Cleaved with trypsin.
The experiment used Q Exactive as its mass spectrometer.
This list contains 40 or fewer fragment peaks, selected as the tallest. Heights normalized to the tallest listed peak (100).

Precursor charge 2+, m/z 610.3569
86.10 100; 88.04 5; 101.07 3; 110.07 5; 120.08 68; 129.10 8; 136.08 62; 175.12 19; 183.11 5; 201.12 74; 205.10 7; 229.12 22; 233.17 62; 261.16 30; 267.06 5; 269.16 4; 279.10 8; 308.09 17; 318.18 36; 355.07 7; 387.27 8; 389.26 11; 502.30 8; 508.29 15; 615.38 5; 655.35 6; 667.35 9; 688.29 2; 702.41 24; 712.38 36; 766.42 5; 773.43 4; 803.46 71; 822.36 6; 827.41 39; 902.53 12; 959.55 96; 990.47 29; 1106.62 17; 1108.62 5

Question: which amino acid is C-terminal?
That is arginine (R).

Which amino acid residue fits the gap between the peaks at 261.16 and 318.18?
A residue mass of 57.02, that of glycine (G), matches the observed gap of 57.02.

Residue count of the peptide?
Residue count: 11.

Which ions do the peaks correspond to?
86.10 [L/I immonium] | 88.04 [D immonium] | 120.08 [F immonium] | 175.12 [y1] | 183.11 [internal VT-H2O] | 201.12 [internal VT] | 205.10 [internal FG] | 233.17 [a2] | 261.16 [b2] | 318.18 [b3] | 387.27 [y3] | 502.30 [y4] | 615.38 [y5] | 702.41 [y6] | 803.46 [y7] | 902.53 [y8] | 959.55 [y9] | 1106.62 [y10]

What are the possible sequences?
IFGVTSLDIVR - secure
Another precursor seems to contribute: DLYDGFGYLR (2+, m/z 609.79): 229.12 [b2] | 508.29 [y4] | 712.38 [y6] | 827.41 [y7] | 990.47 [y8]